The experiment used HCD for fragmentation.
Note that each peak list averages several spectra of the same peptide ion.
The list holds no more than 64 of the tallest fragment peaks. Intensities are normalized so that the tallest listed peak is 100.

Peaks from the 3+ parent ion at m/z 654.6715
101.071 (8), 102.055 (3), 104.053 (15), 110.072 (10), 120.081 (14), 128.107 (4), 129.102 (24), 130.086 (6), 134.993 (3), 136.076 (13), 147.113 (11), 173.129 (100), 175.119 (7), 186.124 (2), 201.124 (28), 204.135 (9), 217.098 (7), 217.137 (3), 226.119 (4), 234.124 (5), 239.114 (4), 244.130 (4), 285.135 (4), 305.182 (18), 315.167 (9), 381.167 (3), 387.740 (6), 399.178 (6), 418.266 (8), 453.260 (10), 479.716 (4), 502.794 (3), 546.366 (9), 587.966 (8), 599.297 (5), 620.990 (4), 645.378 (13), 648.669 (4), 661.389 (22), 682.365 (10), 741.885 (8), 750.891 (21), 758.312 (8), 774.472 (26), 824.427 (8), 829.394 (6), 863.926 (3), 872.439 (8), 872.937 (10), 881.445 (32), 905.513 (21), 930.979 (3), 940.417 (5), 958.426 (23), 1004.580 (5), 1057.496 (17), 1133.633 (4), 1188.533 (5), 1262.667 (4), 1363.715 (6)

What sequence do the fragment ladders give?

The precursor, m/z 654.6715 with charge state 3+, has neutral mass 1960.993 Da.

y-ion series, C-terminus onward, starting at 19.018 (water plus a proton):
y1 147.113: +128.095 = K
y2 204.135: +57.022 = G
y3 305.182: +101.047 = T
y4 418.266: +113.084 = L/I
y5 546.366: +128.100 = K
y6 661.389: +115.023 = D
y7 774.472: +113.083 = L/I
y8 905.513: +131.041 = M
y9 1004.580: +99.067 = V
y10 1133.633: +129.053 = E
y11 1262.667: +129.034 = E
y12 1363.715: +101.048 = T
MH+ exceeds the last y ion by 598.28, corresponding to a gap, not read here

b series | from N-terminus | start H+ (1.007):
b2 201.124: +200.117 = possibly L/I + S, or T + V (order not shown)
b3 315.167: +114.043 = N
b5 599.297: +284.130 = possibly F + H (order not shown)
b ion 958.426: +359.129 = a gap, not read here
b ion 1057.496: +99.070 = V
b ion 1188.533: +131.037 = M

So far the sequence reads (200.117 Da)N(284.130 Da)TEEVMLDKLTGK, with masses in place of the unread parts. I and L are not distinguished.

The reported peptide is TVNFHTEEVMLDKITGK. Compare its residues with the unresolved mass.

200.117 Da is TV, whose residues add up to 200.116.
284.130 Da is FH, whose residues add up to 284.127.
Total: 1960.993 Da calculated, 1960.993 Da from the precursor.

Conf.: almost certain
Peak assignments: y1 +K = 147.113, y2 +G = 204.135, y3 +T = 305.182, y4 +I = 418.266, y5 +K = 546.366, y6 +D = 661.389, y7 +L = 774.472, y7(2+) = 387.740, y8 +M = 905.513, y8(2+) = 453.260, y9 +V = 1004.580, y9(2+) = 502.794, y10 +E = 1133.633, y11 +E = 1262.667, y12 +T = 1363.715, y12(2+) = 682.365, y13(2+) +H = 750.891, y14(2+) +F = 824.427, y15(2+) +N = 881.445, y15(3+) = 587.966, y16(2+) +V = 930.979, y16(3+) = 620.990, b2 +TV = 201.124, b3 +N = 315.167, b5 +FH = 599.297, b8 +TEE = 958.426, b8(2+) = 479.716, b9 +V = 1057.496, b10 +M = 1188.533, y1-18 = 129.102, y1-17 = 130.086, y2-18 = 186.124, y13-18(2+) = 741.885, y15-18(2+) = 872.439, y15-17(2+) = 872.937, b8-18 = 940.417, a2 = 173.129, parent-18(3+) = 648.669, internal HT = 239.114, internal DK = 244.130, internal FH = 285.135, internal NFH = 399.178, imm(E) = 102.055, imm(M) = 104.053, imm(H) = 110.072, imm(F) = 120.081